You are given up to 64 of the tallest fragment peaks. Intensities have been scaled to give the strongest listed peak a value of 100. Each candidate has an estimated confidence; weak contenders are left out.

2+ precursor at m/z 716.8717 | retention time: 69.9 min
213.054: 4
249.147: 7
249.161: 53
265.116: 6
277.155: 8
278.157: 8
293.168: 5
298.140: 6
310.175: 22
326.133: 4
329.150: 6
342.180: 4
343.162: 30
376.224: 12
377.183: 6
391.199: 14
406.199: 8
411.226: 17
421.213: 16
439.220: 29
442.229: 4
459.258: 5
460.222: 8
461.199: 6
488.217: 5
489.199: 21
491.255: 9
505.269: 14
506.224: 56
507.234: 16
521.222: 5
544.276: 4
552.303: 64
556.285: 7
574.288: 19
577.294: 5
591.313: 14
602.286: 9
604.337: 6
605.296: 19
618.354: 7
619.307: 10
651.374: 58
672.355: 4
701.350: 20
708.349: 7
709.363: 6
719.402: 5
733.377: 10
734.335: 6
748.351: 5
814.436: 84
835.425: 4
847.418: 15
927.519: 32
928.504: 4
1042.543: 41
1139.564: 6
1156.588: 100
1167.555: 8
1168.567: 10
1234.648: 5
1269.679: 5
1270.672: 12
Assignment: YLNDLYVLEYK, near certain, 99%
Modified residues: none
Chemical formula: C69H101N13O20
Calculated mass: 1431.7286 Da
Precursor mass error: +0.2 ppm
Explained intensity: 70%
Bonds covered: 9 of 10
Observed mass: 1431.729 Da
Residues the ladder does not order: Y10-K11
Peak assignments: 249.161 a2; 277.155 b2; 310.175 y2; 343.162 int. LND; 376.224 int. LYV; 391.199 b3; 406.199 int. LEY; 421.213 y3-18; 439.220 y3; 488.217 b4-18; 489.199 b4-17; 505.269 int. YVLE; 506.224 b4; 552.303 y4; 591.313 a5; 602.286 b5-17; 619.307 b5; 651.374 y5; 708.349 precursor-17(2+); 814.436 y6; 927.519 y7; 1042.543 y8; 1139.564 y9-17; 1156.588 y9; 1269.679 y10

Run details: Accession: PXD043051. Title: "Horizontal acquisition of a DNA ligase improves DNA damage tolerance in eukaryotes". The material is from Adineta vaga. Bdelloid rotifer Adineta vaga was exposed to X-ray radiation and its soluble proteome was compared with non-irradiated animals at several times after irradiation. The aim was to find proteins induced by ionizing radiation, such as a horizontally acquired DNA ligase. Sample details: material: whole animal soluble protein extract. Peptides were generated by digestion with trypsin. The mass spectrometer used for acquisition was timsTOF Pro.